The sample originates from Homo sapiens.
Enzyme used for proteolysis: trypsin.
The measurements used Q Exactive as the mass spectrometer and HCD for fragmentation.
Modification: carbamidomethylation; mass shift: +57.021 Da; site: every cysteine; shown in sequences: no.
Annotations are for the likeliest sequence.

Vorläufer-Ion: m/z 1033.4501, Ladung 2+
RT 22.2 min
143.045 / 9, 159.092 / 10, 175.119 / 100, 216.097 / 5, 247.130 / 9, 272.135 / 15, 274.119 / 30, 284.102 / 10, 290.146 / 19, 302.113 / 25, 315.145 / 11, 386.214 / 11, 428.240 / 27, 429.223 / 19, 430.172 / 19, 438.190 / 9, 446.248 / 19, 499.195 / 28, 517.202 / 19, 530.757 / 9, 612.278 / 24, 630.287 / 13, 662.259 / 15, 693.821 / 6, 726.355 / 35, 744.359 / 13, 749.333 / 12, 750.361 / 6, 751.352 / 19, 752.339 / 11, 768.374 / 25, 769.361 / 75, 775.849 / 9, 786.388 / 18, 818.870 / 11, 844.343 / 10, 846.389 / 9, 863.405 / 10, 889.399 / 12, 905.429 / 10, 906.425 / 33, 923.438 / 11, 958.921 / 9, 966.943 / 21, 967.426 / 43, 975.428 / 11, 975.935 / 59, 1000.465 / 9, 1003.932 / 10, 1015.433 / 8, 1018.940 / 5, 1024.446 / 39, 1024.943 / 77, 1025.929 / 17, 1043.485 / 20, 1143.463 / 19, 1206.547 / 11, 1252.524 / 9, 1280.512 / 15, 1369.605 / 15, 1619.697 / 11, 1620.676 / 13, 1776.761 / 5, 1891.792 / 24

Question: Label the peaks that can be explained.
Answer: 175.12 y1, 290.15 y2, 446.25 y3, 786.39 y6, 923.44 y7, 530.76 y8²⁺, 612.28 y9²⁺, 693.82 y10²⁺, 818.87 y12²⁺, 975.94 y14²⁺, 302.11 b2, 430.17 b3, 517.20 b4, 1143.46 b8, 1280.51 b9, 1620.68 b12, 1776.76 b13, 1891.79 b14, 272.14 y2-H2O, 428.24 y3-H2O, 429.22 y3-NH3, 768.37 y6-H2O, 769.36 y6-NH3, 905.43 y7-H2O, 906.43 y7-NH3, 1043.49 y8-NH3, 1206.55 y9-NH3, 1369.61 y10-NH3, 1619.70 y12-NH3, 966.94 y14-H2O²⁺, 967.43 y14-NH3²⁺, 284.10 b2-H2O, 499.20 b4-H2O, 662.26 b5-H2O, 274.12 a2, 1252.52 a9, 1024.45 precursor-H2O²⁺, 1024.94 precursor-NH3²⁺, 216.10 int QS, 315.15 int WQ, 438.19 int YHH, 159.09 immonium W

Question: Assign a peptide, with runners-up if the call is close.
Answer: DWQSYYYHHPQDRDR
Probability correct: 99%

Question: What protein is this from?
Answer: Heterogeneous nuclear ribonucleoprotein U-like protein 2 (HNRNPUL2, Q1KMD3), residues 721 to 735.

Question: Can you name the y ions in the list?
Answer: y1, y2, y3, y6, y7, y8, y9, y10, y12 and y14.